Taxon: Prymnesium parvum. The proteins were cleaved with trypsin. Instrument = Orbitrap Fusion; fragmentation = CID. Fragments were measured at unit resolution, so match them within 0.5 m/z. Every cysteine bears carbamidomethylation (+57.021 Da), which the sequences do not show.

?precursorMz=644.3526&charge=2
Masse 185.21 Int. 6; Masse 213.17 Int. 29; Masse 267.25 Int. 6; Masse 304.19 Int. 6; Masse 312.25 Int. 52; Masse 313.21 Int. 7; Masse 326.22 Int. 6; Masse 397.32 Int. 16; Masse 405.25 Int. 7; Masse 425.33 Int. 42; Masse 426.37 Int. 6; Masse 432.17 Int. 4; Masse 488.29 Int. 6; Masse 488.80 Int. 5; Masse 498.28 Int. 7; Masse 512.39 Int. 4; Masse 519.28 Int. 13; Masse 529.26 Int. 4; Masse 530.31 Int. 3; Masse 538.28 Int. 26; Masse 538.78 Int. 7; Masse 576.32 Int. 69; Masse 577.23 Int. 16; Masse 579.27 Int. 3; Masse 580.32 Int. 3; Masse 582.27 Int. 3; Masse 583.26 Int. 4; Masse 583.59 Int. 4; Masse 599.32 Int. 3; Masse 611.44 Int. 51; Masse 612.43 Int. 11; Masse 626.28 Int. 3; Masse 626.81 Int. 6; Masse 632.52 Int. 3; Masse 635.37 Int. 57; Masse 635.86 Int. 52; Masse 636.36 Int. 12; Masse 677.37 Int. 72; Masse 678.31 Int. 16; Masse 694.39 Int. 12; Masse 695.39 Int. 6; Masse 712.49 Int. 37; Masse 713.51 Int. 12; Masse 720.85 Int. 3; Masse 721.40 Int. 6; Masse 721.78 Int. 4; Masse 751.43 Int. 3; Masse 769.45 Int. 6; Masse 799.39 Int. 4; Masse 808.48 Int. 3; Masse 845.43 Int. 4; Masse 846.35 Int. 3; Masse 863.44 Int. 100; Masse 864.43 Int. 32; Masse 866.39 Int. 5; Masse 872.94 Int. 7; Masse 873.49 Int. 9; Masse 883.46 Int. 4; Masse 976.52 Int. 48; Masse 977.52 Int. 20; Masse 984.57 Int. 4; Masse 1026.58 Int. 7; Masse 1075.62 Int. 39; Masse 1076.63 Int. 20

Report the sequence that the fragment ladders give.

The uncharged mass of the precursor at m/z 644.3526 (2+) is 1286.691 Da.

For the y series, read from the C-terminus and start from water plus a proton (19.018):
y2 304.19: +285.17 = a gap (could be E + R, or V + W, in either order)
y3 405.25: +101.06 = T
y4 519.28: +114.03 = N
y5 576.32: +57.04 = G
y6 677.37: +101.05 = T
y7 863.44: +186.07 = W
y8 976.52: +113.08 = L/I
y9 1075.62: +99.10 = V
Delta mass, final y ion to intact peptide (MH+): 212.08 = a gap (could be D + P, or L/I + V, in either order)

b ions in order from the N-terminus, measured from a proton (1.007):
b2 213.17: +212.16 = a gap (could be D + P, or L/I + V, in either order)
b3 312.25: +99.08 = V
b4 425.33: +113.08 = L/I
b5 611.44: +186.11 = W
b6 712.49: +101.05 = T
b7 769.45: +56.96 = G
b8 883.46: +114.01 = N
b9 984.57: +101.11 = T
Mass difference, last b ion to MH+ minus H2O: 285.12 = a gap (could be E + R, or V + W, in either order)

Combined: (212.16 Da)VLWTGNT(285.17 Da). These steps give only the mass of each gap. L stands for leucine or isoleucine, which have the same mass.

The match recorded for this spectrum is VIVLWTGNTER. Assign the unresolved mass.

Gap 212.16 -> VI (212.152)
Gap 285.17 -> ER (285.144)
Its calculated mass is 1286.698 Da, and the precursor gives 1286.691.

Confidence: very high
Peak identities: 304.19 -> y2+ +ER | 405.25 -> y3+ +T | 519.28 -> y4+ +N | 576.32 -> y5+ +G | 677.37 -> y6+ +T | 863.44 -> y7+ +W | 976.52 -> y8+ +L | 488.80 -> y8++ | 1075.62 -> y9+ +V | 538.28 -> y9++ | 213.17 -> b2+ +VI | 312.25 -> b3+ +V | 425.33 -> b4+ +L | 611.44 -> b5+ +W | 712.49 -> b6+ +T | 769.45 -> b7+ +G | 883.46 -> b8+ +N | 984.57 -> b9+ +T | 845.43 -> y7-H2O+ | 694.39 -> b6-H2O+ | 751.43 -> b7-H2O+ | 185.21 -> a2+ | 397.32 -> a4+ | 635.37 -> parent-H2O++ | 426.37 -> b4+ isotope | 577.23 -> y5+ isotope | 612.43 -> b5+ isotope | 678.31 -> y6+ isotope | 695.39 -> b6-H2O+ isotope | 713.51 -> b6+ isotope | 864.43 -> y7+ isotope | 977.52 -> y8+ isotope | 1076.63 -> y9+ isotope